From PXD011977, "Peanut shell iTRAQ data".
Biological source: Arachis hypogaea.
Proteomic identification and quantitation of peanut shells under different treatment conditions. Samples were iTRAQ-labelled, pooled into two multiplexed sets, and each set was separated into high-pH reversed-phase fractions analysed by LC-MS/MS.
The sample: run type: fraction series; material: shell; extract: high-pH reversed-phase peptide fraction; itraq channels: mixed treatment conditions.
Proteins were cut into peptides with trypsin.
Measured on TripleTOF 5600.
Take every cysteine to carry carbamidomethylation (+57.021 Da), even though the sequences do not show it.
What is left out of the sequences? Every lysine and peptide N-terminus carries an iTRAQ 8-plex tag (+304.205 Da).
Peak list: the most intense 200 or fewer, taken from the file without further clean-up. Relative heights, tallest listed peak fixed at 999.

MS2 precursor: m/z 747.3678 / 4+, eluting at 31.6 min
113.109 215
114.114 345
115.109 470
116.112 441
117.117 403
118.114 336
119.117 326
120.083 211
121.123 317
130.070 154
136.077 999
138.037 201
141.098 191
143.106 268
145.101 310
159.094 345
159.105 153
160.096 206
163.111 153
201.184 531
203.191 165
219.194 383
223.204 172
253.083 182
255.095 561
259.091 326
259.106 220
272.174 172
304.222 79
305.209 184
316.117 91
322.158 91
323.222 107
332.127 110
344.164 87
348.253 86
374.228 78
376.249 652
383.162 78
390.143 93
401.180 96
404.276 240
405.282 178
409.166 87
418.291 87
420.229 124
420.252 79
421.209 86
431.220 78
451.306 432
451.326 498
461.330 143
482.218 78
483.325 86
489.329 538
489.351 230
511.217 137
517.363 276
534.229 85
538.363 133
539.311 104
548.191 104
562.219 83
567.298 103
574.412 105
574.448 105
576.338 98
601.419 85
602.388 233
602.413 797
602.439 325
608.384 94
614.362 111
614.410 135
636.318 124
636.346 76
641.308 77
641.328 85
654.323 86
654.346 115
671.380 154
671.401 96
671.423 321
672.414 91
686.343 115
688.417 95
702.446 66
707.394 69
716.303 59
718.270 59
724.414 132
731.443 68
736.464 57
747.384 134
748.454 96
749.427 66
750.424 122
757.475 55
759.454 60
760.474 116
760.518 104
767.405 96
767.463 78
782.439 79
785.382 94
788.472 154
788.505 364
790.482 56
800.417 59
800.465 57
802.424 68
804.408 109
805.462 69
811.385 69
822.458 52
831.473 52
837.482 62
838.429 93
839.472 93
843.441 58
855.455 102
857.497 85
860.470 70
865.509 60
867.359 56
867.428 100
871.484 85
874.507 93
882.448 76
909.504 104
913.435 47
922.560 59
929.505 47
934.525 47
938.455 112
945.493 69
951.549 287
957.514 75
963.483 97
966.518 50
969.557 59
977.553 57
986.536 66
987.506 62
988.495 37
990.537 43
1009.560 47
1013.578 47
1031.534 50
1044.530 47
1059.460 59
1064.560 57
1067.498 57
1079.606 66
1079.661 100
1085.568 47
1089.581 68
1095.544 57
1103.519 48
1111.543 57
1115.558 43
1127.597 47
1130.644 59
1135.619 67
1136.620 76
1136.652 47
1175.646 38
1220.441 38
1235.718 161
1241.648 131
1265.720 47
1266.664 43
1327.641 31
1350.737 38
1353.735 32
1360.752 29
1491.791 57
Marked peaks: y1 +K (451.326), y3 +GY (671.401), y5 +AE (871.484), y7 +ED (1115.558), b1 +A (376.249), b2 +L (489.329), b3 +L (602.413), b4 +W (788.505), b5 +Y (951.549), b6 +Q (1079.606), b7 +G (1136.652), y4-H2O (782.439), a1 (348.253), a2 (461.330), a3 (574.412), imm Y (136.077), imm W (159.094), reporter ion (113.109), reporter ion (114.114), reporter ion (115.109), reporter ion (116.112), reporter ion (117.117), reporter ion (118.114), reporter ion (119.117), reporter ion (121.123)
Ranked matches:
* ALLWYQGESDTSSEEDAEGYK - 90%
Modified residues: only the fixed ones; Intensity explained: 32%; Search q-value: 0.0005; Stretches of unproven order: E8-E14, E15-D16, A17-E18, G19-Y20